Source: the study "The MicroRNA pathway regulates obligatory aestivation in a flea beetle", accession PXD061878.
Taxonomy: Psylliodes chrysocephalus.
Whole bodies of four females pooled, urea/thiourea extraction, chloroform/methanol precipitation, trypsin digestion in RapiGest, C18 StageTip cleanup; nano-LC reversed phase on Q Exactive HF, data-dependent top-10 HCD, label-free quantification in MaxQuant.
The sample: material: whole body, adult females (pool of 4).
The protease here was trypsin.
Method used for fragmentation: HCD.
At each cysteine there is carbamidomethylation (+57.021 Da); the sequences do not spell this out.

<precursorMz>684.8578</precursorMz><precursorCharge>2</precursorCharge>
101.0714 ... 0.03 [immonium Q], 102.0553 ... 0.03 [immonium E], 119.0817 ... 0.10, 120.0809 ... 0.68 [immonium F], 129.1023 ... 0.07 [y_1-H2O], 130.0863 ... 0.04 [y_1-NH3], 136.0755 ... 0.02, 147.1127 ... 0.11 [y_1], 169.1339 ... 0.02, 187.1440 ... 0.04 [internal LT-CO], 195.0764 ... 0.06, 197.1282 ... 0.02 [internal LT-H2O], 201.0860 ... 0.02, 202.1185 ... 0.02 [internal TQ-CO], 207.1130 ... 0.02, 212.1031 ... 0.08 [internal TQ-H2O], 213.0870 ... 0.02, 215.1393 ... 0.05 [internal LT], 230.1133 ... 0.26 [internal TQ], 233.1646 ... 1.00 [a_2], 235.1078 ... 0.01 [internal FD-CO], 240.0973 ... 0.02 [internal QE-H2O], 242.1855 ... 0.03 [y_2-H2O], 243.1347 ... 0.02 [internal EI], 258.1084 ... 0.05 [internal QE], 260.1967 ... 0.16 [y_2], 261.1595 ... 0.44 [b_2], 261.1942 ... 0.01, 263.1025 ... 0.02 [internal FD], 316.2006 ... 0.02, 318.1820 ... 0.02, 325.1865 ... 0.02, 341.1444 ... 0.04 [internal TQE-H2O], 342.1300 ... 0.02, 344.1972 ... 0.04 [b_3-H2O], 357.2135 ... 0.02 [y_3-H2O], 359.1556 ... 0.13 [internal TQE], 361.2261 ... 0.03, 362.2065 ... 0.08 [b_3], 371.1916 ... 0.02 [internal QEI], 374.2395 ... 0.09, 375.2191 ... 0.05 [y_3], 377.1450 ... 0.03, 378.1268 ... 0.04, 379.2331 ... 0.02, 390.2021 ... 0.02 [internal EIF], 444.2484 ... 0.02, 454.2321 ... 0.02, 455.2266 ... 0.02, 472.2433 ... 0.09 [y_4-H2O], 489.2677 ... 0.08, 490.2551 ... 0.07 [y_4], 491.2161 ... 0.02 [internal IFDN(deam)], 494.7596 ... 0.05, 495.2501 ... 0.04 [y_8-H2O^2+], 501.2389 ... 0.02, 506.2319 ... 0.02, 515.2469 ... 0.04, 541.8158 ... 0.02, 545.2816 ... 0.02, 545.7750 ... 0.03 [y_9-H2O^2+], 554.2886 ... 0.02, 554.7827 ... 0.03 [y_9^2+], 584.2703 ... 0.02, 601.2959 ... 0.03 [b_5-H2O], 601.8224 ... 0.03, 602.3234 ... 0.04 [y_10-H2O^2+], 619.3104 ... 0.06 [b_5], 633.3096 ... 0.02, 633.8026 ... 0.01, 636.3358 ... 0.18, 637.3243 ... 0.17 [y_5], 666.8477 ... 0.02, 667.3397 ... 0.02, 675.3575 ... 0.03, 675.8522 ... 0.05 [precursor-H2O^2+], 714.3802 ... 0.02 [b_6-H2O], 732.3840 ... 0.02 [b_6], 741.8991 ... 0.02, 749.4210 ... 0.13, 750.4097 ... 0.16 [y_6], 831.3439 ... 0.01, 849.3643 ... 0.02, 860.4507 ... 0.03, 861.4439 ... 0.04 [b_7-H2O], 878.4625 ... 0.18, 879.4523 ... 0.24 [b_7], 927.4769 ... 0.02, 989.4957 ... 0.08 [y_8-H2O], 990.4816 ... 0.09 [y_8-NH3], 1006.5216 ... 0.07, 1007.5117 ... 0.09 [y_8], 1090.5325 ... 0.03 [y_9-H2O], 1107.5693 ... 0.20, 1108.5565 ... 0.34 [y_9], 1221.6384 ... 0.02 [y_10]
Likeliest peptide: FLTQEIFDN(deam)LK
Confidence: leaning
Alternative assignments: FLTQ(deam)EIFDNLK [doubtful]
These differ only in where the modification sits.